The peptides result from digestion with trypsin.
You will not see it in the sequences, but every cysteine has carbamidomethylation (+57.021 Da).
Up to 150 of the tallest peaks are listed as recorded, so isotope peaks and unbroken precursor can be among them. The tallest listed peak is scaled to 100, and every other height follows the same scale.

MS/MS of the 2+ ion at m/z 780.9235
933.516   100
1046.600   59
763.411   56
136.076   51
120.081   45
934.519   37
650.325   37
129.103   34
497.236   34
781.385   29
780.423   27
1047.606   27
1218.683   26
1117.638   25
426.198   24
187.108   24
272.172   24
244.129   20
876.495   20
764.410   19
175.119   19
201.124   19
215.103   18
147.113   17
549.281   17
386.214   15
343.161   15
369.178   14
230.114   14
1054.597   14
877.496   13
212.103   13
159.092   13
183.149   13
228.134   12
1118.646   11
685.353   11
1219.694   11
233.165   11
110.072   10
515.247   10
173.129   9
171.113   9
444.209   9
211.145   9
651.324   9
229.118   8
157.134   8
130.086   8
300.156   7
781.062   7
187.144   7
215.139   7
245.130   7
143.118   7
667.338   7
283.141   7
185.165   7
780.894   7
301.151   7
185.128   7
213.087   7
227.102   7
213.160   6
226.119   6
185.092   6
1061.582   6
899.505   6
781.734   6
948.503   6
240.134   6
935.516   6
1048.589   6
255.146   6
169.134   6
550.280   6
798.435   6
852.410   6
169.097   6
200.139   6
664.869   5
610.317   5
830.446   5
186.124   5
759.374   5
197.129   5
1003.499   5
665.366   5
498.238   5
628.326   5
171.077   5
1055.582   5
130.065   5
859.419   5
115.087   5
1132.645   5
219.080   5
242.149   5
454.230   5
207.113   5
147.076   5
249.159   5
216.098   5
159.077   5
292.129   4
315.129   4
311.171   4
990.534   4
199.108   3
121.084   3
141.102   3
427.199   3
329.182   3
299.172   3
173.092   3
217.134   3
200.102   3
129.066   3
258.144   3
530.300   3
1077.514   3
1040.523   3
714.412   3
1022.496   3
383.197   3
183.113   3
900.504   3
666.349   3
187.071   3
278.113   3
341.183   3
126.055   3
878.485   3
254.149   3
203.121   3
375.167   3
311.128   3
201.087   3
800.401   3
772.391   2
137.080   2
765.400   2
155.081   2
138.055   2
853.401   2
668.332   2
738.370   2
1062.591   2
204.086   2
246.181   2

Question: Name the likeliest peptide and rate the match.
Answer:
1) DVQTALGILTYNPR, 99%

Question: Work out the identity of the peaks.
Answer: Y immonium (136.076); Y immonium M+1 (137.080); internal LG-CO (143.118); internal TA-H2O (155.081); internal AL-CO (157.134); internal LG (171.113); internal TA (173.092); y1 (175.119); internal AL (185.128); a2 (187.108); internal LT-CO (187.144); internal LT-H2O (197.129); internal VQ-CO (200.139); internal NP (212.103); b2 (215.103); internal LT (215.139); internal VQ (228.134); internal QT (230.114); internal ALG (242.149); y2-NH3 (255.146); y2 (272.172); internal YN (278.113); internal QTA-H2O (283.141); internal QTA (301.151); internal VQT-H2O (311.171); internal VQT (329.182); b3 (343.161); internal YNP (375.167); y3 (386.214); b4-H2O (426.198); b4-H2O M+1 (427.199); b4 (444.209); b5-H2O (497.236); b5-H2O M+1 (498.238); b5 (515.247); y4 (549.281); y4 M+1 (550.280); b6-H2O (610.317); b6 (628.326); y5 (650.325); y5 M+1 (651.324); y12-H2O++ (664.869); y12-H2O++ M+1 (665.366); b7-H2O (667.338); b7-NH3 (668.332); b7 (685.353); y6 (763.411); y6 M+1 (764.410); b8 (798.435); y7 (876.495); y7 M+1 (877.496); y8 (933.516); y8 M+1 (934.519); y8 M+2 (935.516); y9 (1046.600); y9 M+1 (1047.606); y10 (1117.638); y10 M+1 (1118.646); y11 (1218.683); y11 M+1 (1219.694)

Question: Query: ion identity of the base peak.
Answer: At m/z 933.516: y8, corresponding to the last 8 residues (GILTYNPR), charge 1+.

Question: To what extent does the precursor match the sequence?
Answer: The theoretical value, m/z 780.9227, yields a relative error of +1.1 ppm.

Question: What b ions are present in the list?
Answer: b2, b3, b4, b5, b6, b7 and b8.